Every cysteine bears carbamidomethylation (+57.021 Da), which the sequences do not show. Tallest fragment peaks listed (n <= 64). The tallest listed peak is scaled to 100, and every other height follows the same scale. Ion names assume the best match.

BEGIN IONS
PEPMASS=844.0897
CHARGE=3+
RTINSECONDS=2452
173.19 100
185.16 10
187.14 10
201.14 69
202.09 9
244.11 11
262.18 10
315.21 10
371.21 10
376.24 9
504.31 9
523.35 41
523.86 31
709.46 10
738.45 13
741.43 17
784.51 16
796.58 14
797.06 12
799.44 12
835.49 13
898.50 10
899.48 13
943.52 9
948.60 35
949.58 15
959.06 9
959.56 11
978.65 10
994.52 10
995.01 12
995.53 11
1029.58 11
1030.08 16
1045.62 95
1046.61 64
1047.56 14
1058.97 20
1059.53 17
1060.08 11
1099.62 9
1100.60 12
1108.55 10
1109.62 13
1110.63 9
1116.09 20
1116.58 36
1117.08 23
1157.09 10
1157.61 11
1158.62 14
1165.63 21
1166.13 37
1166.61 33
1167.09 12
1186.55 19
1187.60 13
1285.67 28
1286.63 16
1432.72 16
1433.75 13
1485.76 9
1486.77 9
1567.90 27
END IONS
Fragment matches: 262.18 [y(2)+ +DK], 504.31 [y(4)+ +EI], 738.45 [y(6)+ +SF], 948.60 [y(8)+ +PL], 1045.62 [y(9)+ +P], 523.35 [y(9)++], 1432.72 [y(13)+], 959.06 [y(17)++], 994.52 [y(18)++ +A], 1058.97 [y(19)++ +E], 1116.09 [y(20)++ +N], 1165.63 [y(21)++ +V], 201.14 [b(2)+ +SI], 1485.76 [b(14)+], 244.11 [y(2)-H2O+], 173.19 [a(2)+], 949.58 [y(8)+ iso1], 1046.61 [y(9)+ iso1], 1433.75 [y(13)+ iso1], 1486.77 [b(14)+ iso1]
First choice: SIVNEATFHVTGNDPPLSFEIDK (very strong)
PTMs: none
Chemical formula: C113H172N28O38
Monoisotopic mass: 2529.2387 Da
Mass error: +3.4 ppm
Intensity explained: 47%
Backbone bonds with an ion: 11 of 22
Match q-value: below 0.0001
From protein: Uncharacterized protein (Nmar_1328, A9A2I5)
Residues: 373-395

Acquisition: Sample species: Nitrosopumilus maritimus SCM1. The enzyme used for digestion was trypsin. Note that the instrument was Orbitrap Fusion. Fragment masses are of low resolution, good to about 0.5 m/z.